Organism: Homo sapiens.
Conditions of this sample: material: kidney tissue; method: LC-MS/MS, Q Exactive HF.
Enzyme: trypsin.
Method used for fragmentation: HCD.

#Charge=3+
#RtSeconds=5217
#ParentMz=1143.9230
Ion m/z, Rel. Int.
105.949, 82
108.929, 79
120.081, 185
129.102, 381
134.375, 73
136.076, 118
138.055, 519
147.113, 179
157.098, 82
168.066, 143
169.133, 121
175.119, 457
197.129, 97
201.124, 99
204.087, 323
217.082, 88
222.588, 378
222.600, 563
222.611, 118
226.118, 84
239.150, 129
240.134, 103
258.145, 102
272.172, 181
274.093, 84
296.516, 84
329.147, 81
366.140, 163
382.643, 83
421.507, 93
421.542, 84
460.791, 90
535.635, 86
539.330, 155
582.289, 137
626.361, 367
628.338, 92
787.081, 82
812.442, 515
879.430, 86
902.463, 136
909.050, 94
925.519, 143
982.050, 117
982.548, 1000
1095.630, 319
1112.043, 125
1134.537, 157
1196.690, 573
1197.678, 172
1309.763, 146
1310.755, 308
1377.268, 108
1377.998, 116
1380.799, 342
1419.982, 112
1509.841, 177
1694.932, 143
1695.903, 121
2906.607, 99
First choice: QKPGRASSDGPAGEEPVAGQEALTLGLWSGPLPR as its M+1 isotope (0.85)
Calculated mass: 3427.7484 Da
Protein match: Ribonucleases P/MRP protein subunit POP1 (POP1, Q99575)
Residues: 921-954
Species: Homo sapiens
Order taken from the database: Q1-S8, D9-A18, G19-Q20, L23-T24, L27-W28, G30-L32
Assigned peaks:
mz,ion
175.119,y1
272.172,y2
539.330,y5
626.361,y6
925.519,y8
982.548,y9
1095.630,y10
1309.763,y12
1380.799,y13
1509.841,y14
1694.932,y16
812.442,b8
239.150,b2-H2O
240.134,b2-NH3
120.081,b2-H2O++
169.133,int(PV-CO)
197.129,int(PV)
226.118,int(GPA)
329.147,int(QEA)
582.289,int(PVAGQE)
1310.755,y12 isotope